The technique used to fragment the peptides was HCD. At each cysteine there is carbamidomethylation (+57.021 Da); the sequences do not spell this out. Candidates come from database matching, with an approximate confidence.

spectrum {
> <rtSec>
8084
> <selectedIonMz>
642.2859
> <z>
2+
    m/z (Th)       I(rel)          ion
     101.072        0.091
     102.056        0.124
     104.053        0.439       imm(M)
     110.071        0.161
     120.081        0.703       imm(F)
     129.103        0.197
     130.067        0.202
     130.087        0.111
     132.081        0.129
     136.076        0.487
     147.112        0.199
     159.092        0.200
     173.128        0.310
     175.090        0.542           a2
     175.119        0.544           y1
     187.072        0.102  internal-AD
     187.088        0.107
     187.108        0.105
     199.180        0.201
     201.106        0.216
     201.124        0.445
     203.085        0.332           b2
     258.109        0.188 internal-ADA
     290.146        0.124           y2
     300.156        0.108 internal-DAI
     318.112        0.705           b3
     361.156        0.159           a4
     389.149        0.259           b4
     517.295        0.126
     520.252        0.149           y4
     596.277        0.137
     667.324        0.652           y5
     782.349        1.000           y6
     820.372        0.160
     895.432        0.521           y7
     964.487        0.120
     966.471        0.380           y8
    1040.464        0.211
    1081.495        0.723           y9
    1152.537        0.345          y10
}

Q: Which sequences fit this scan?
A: MADAIDFMVDR (strong, 90%)

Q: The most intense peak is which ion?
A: m/z 782.349 corresponds to y6, i.e. the last 6 residues (DFMVDR), charge 1+.

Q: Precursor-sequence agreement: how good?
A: A theoretical m/z of 642.2916 puts the error at -8.8 ppm.